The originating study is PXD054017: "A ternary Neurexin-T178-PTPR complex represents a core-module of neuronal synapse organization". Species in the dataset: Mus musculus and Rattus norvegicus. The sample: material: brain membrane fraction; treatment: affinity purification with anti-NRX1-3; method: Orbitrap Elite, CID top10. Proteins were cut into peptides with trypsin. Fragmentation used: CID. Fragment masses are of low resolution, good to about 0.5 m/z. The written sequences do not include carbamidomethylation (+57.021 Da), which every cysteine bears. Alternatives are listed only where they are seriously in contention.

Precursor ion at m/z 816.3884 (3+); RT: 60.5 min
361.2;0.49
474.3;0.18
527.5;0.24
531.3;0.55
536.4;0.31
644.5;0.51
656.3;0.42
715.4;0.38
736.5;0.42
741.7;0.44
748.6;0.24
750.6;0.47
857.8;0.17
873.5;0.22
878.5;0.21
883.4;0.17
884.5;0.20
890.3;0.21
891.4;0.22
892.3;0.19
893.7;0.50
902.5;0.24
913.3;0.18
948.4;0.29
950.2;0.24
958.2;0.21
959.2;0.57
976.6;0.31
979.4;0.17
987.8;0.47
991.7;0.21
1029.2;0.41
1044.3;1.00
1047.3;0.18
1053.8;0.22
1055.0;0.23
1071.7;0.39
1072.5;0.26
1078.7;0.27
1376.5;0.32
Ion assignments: 361.2 [y3] | 474.3 [y4] | 527.5 [y11-H2O^2+] | 531.3 [y5] | 536.4 [y11^2+] | 644.5 [y6] | 715.4 [y7] | 750.6 [y15^2+] | 857.8 [b16-H2O^2+] | 873.5 [y9] | 893.7 [b17-H2O^2+] | 902.5 [b17^2+] | 948.4 [b8] | 959.2 [b18^2+] | 987.8 [b19^2+] | 1044.3 [b20^2+] | 1071.7 [y11] | 1072.5 [y11 isotope] | 1078.7 [b21-H2O^2+ or y21-H2O^2+] | 1376.5 [b12]
Sequence: CLVVCDSNPTS[Formyl]DPTGTALGISVR
ID confidence: less likely, 15%
Close rivals: CLVVCDS[Formyl]NPTSDPTGTALGISVR [less likely, 10%]; CLVVCDSNPT[Formyl]SDPTGTALGISVR [less likely, 5%]; [Formyl]-CLVVCDSNPTSDPTGTALGISVR [less likely, 5%]
Same sequence; the site is what is uncertain.
Precursor neutral mass: 2446.143 Da